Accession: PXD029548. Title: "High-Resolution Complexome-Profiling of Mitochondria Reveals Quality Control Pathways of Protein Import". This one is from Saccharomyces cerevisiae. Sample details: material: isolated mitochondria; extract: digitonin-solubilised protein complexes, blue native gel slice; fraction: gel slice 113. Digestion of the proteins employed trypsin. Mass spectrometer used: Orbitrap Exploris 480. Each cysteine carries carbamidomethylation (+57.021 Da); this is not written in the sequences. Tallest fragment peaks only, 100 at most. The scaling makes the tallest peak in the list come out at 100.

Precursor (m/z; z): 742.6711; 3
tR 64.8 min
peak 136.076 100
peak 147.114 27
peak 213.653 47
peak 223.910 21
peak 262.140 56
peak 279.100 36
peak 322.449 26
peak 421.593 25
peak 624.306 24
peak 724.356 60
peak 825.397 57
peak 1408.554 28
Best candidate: YDLSHVESNNNQTGYEIDK, good, 90%
Theoretical neutral mass: 2224.9873 Da; Error: +1.9 ppm; Species: Saccharomyces cerevisiae
Fragment assignments: y1 +K at 147.11 | y2 +D at 262.14 | y6 at 724.36 | y7 +T at 825.40 | b2 +YD at 279.10 | immonium Y at 136.08